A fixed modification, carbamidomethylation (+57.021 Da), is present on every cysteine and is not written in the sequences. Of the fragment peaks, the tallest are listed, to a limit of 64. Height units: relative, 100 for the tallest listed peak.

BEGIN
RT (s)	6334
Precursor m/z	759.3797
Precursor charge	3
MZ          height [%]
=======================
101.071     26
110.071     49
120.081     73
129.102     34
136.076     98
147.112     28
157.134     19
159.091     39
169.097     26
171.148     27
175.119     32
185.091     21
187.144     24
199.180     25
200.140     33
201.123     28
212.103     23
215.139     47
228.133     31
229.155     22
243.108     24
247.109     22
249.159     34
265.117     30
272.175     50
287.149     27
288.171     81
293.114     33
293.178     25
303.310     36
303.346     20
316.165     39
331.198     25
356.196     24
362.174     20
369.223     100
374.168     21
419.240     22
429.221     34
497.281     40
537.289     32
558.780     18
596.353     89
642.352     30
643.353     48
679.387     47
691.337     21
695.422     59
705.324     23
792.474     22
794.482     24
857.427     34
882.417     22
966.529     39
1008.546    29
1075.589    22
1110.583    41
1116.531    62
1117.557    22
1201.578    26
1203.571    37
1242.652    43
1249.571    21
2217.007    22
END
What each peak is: 175.119 (y1), 272.175 (y2), 369.223 (y3), 497.281 (y4), 596.353 (y5), 695.422 (y6), 794.482 (y7), 966.529 (y9), 1110.583 (y11), 293.114 (b2), 374.168 (b3-H2O), 265.117 (a2), 101.071 (imm. Q), 120.081 (imm. F), 136.076 (imm. Y)
Best candidate: EYVFDPSLSQGSGDVVVQPPR - 0.99
Modified residues: none | Chemical formula: C101H154N26O34 | Theoretical neutral mass: 2275.1121 Da | Precursor error: +2.3 ppm | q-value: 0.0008 | Precursor neutral mass: 2275.117 Da | Stretches of unproven order: E1-Y2, V3-Q10, G11-S12, G13-D14
Probably mixed in: YISFTDLPVNPPR [z=2] - 679.387 (y6), 792.474 (y7), 1008.546 (y9), 1242.652 (y11)

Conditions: The proteins underwent trypsin digestion. Fragmentation was carried out by HCD.